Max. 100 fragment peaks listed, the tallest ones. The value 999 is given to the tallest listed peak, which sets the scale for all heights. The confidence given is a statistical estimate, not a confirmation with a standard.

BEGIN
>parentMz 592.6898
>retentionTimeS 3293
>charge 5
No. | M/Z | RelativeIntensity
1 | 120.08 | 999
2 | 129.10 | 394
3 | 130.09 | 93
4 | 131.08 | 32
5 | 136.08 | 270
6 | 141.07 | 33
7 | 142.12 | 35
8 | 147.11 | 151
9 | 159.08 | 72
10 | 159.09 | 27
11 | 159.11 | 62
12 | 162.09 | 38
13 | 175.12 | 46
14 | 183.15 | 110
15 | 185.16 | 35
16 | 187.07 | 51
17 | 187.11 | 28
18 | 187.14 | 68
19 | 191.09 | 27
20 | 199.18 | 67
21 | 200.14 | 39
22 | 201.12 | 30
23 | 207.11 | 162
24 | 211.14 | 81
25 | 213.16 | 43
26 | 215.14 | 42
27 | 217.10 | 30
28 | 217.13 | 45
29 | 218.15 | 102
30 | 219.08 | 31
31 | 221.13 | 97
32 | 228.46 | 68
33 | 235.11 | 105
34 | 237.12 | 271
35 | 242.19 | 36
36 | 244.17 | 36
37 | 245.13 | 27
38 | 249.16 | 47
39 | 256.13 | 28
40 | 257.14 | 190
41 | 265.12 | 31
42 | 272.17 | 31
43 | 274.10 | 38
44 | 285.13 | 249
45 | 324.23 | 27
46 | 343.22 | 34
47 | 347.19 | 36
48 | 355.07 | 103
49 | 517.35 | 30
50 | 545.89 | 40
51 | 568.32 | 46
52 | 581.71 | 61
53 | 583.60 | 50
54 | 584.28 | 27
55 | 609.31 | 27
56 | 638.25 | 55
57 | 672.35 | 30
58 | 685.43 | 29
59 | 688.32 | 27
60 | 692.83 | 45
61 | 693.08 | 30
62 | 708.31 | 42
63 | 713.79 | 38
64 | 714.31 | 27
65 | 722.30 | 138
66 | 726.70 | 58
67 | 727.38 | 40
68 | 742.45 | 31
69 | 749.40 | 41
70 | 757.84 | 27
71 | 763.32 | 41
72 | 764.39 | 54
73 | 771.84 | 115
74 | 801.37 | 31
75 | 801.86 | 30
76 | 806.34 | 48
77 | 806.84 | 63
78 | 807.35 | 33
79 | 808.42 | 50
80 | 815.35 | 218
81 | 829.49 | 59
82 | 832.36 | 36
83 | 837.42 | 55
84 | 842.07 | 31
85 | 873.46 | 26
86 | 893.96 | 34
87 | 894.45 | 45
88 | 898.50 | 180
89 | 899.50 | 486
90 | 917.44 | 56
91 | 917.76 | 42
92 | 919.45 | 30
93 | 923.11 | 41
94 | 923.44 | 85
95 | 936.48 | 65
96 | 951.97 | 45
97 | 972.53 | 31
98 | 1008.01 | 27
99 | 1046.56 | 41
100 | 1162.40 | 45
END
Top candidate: TYGESMLYLDGQRHFNSMSGPATLRK (highly likely)
Molecular formula: C128H199N37O40S2; Calculated mass: 2958.4116 Da; Mass error: +0.3 ppm; Backbone bonds with an ion: 10 of 25; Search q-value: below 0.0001; Precursor neutral mass: 2958.413 Da
Identified fragments:
- F immonium, 120.08
- y1-H2O, 129.10
- y1-NH3, 130.09
- Y immonium, 136.08
- y1, 147.11
- y3-NH3(2+), 200.14
- a2, 237.12
- b2, 265.12
- int(GES), 274.10
- y6(2+), 343.22
- y4, 517.35
- y18(3+), 672.35
- y6, 685.43
- y19(3+), 726.70
- y7, 742.45
- y20(3+), 764.39
- y8, 829.49
- y16(2+), 893.96
- y16(2+) isotope, 894.45
- y18(2+), 1008.01

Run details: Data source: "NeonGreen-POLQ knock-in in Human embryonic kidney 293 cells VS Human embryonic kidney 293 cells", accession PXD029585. Sample species: Homo sapiens. Recorded for this sample: strain: HEK-293T; material: nuclear extract; extract: mNeonGreen-Trap immunoprecipitation. Digestion protease: trypsin. Fragmentation was carried out by HCD, with Orbitrap Exploris 480 as the instrument.